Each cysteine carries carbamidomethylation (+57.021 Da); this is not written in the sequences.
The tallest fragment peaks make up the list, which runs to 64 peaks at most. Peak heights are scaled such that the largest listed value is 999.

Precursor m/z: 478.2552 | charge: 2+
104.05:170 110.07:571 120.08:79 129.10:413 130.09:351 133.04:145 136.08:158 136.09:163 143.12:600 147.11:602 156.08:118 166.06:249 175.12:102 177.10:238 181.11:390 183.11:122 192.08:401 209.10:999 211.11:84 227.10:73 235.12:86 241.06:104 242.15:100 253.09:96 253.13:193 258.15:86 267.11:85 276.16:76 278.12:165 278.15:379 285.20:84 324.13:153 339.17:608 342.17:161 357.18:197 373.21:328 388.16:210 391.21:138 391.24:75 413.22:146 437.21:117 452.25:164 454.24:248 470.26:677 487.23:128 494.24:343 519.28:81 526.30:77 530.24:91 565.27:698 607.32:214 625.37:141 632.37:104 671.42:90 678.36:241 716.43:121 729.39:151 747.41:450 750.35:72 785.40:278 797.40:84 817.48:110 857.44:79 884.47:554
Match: AHS[+27.9949]IQIMK (prob. 90%)
Modifications: formylation on S3 | Molecular formula: C41H70N12O12S | Monoisotopic mass: 954.4957 Da | Precursor mass error: +0.2 ppm | Species: Mus musculus | Neutral mass: 954.496 Da | Order not shown by the fragments: none
Peak labels:
104.05,M immonium
110.07,H immonium
129.10,y1-H2O
130.09,y1-NH3
147.11,y1
181.11,a2
209.10,b2
242.15,int(IQ)
253.09,int(HS[+27.9949])
278.15,y2
324.13,b3
339.17,int(S[+27.9949]IQ-H2O)
357.18,int(S[+27.9949]IQ)
391.24,y3
437.21,b4
470.26,int(S[+27.9949]IQI)
494.24,int(HS[+27.9949]IQ)
565.27,b5
678.36,b6
729.39,y6-H2O
747.41,y6
884.47,y7

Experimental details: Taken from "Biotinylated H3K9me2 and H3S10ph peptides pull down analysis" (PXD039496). Species of origin: Mus musculus. Recorded for this sample: strain: EGFP-SSC cell line; material: spermatogonial stem cell lysate; treatment: H3K9me2 peptide bait; time: 48 h differentiation co-culture; extract: biotin-streptavidin peptide pull-down, on-bead digest. The digesting enzyme was trypsin. Data were collected on Orbitrap Fusion Lumos. These are deconvoluted peaks, so an ion of higher charge, the precursor included, can appear at its 1+ m/z.